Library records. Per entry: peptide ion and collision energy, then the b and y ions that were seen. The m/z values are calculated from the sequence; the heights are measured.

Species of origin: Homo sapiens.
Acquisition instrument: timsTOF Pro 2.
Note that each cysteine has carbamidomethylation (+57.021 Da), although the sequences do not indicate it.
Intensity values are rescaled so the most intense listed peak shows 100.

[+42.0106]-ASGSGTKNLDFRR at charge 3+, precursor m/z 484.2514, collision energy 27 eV
239.648 63 y3 2+
258.108 18 b3
345.140 47 b4
410.725 65 y6 2+
474.772 47 y7 2+
478.288 31 y3
525.296 23 y8 2+
553.807 77 y9 2+
593.315 28 y4
597.323 87 y10 2+
625.834 99 y11 2+
638.818 31 b12 2+
669.350 100 y12 2+
706.399 10 y5
948.537 40 y7

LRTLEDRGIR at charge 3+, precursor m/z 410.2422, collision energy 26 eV
251.166 60 y4 2+
270.192 22 b2
308.680 83 y5 2+
345.224 76 y3
371.240 46 b3
373.201 94 y6 2+
429.743 93 y7 2+
442.751 53 b7 2+
471.262 45 b8 2+
480.267 100 y8 2+
484.324 9 b4
501.326 33 y4
527.804 29 b9 2+
558.318 19 y9 2+
613.367 61 b5
728.394 40 b6
884.495 7 b7

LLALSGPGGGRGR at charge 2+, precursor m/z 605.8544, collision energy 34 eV
227.175 63 b2
298.213 63 b3
411.297 17 b4
502.284 17 y5
555.350 63 b6
559.306 94 y6
656.359 83 y7
713.380 69 y8
800.412 100 y9
913.496 15 y10
984.533 34 y11
1097.617 40 y12

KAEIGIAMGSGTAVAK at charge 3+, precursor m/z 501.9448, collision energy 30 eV
218.150 5 y2
317.182 10 y7 2+
317.218 14 y3
329.182 14 b3
388.255 11 y4
442.266 24 b4
489.303 16 y5
499.287 100 b5
503.273 13 y11 2+
508.266 10 b11 2+
546.325 40 y6
612.372 32 b6
633.357 6 y7
679.361 10 b15 2+
683.409 46 b7
690.378 35 y8
814.449 23 b8
821.419 17 y9
871.471 10 b9
892.456 18 y10

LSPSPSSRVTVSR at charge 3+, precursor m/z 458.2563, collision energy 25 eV
361.219 6 y3
402.738 14 y7 2+
446.254 11 y8 2+
494.780 100 y9 2+
538.296 67 y10 2+
561.336 21 y5
586.823 96 y11 2+
630.339 37 y12 2+
988.553 13 y9

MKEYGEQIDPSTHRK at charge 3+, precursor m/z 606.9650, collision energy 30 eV
363.206 71 y6 2+
440.273 32 y3
609.270 43 b5
628.353 41 y5
634.323 100 y11 2+
725.405 62 y6
738.313 35 b6
780.376 43 y13 2+
979.455 16 b8
1094.482 15 b9
1210.617 54 y10
1267.639 16 y11

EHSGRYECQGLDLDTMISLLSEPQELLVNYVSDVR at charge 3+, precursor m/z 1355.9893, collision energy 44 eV
274.187 100 y2
476.248 59 y8 2+
575.315 27 y5
852.421 70 y7
951.489 64 y8
1064.573 23 y9
1261.146 27 y22 2+
1501.697 77 b26 2+
1531.812 25 y13

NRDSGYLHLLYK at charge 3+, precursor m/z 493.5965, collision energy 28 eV
310.176 71 y2
337.205 31 y5 2+
347.151 58 b6 2+
386.178 51 b3
423.260 75 y3
472.223 68 b8 2+
528.765 97 b9 2+
530.232 69 b5
536.344 15 y4
547.306 76 y9 2+
585.307 85 b10 2+
673.403 100 y5
693.295 90 b6
786.487 33 y6
806.379 74 b7
943.438 31 b8

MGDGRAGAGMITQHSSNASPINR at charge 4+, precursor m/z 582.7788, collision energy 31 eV
289.162 100 y2
402.246 56 y3
429.725 35 y8 2+
452.692 81 b10 2+
499.299 34 y4
541.771 85 y10 2+
586.331 100 y5
645.277 42 b7
656.324 100 y12 2+
657.368 66 y6
771.411 60 y7
773.336 39 b9
779.348 44 b16 2+
858.443 92 y8
904.376 63 b10
945.475 39 y9
1082.534 16 y10
1118.508 39 b12
1246.567 39 b13